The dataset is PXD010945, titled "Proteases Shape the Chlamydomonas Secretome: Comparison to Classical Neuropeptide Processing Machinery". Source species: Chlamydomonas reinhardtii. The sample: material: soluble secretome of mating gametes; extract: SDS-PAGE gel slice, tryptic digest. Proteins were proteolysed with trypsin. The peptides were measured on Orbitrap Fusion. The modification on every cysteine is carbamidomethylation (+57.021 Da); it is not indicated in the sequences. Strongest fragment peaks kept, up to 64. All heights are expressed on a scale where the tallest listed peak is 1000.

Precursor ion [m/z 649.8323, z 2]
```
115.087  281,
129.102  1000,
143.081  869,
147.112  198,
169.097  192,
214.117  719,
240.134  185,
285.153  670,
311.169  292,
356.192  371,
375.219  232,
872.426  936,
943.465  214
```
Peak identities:
375.219: y3 +KDL
872.426: y8
943.465: y9 +A
143.081: b2 +AA
214.117: b3 +A
285.153: b4 +A
356.192: b5 +A
115.087: a2
169.097: AP internal
240.134: AAP internal
311.169: AAAP internal
Shortlist:
1) AAAAAAPEAAEKDL [0.90]
Matched intensity: 81%; Bonds covered: 6 of 13; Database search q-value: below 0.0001; Measured neutral mass: 1297.650 Da; Residues whose order the peaks leave open: P7-E11, K12-L14